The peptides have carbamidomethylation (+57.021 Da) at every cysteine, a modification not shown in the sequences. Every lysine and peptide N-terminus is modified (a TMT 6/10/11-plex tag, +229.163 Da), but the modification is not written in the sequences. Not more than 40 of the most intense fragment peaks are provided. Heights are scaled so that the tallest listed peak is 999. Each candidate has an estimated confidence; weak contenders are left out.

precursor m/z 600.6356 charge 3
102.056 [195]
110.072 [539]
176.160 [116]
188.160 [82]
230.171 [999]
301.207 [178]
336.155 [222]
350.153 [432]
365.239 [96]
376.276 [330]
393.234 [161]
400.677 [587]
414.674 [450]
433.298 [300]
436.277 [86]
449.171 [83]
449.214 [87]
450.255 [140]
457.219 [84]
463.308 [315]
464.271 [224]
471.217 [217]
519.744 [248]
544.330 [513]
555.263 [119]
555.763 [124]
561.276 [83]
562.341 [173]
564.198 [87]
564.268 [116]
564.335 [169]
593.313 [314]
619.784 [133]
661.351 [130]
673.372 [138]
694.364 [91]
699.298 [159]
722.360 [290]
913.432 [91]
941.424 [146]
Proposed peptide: YGPNELPAEEGK plus a calcium ion in place of two protons (+37.947 Da), site not determined 0.90
Species: Mus musculus
Matched peaks:
102.056 [195] = imm E
110.072 [539] = unknown
176.160 [116] = unknown
188.160 [82] = unknown
230.171 [999] = whole tag
301.207 [178] = unknown
336.155 [222] = unknown
350.153 [432] = unknown
365.239 [96] = a1
376.276 [330] = y1
393.234 [161] = b1
400.677 [587] = unknown
414.674 [450] = unknown
433.298 [300] = y2
436.277 [86] = unknown
449.171 [83] = internal-E(+37.95)LPA
449.214 [87] = unknown
450.255 [140] = b2
457.219 [84] = unknown
463.308 [315] = unknown
464.271 [224] = unknown
471.217 [217] = unknown
519.744 [248] = unknown
544.330 [513] = y3-H2O
555.263 [119] = unknown
555.763 [124] = unknown
561.276 [83] = y8-H2O^2
562.341 [173] = y3
564.198 [87] = unknown
564.268 [116] = unknown
564.335 [169] = unknown
593.313 [314] = unknown
619.784 [133] = unknown
661.351 [130] = b4
673.372 [138] = y4-H2O
694.364 [91] = unknown
699.298 [159] = unknown
722.360 [290] = unknown
913.432 [91] = a6
941.424 [146] = b6

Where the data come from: The sample was taken from Mus musculus. Sample details: strain: C57BL/6 background; material: tibialis anterior muscle; health: mixed: healthy and Duchenne muscular dystrophy models; time: 16 weeks of age; multiplexed genotypes: wild type, mdx, mdx52 (3 mice each); fraction: IEF fraction 34. Peptides were produced with trypsin as the protease. Mass spectrometer Q Exactive, fragmentation HCD.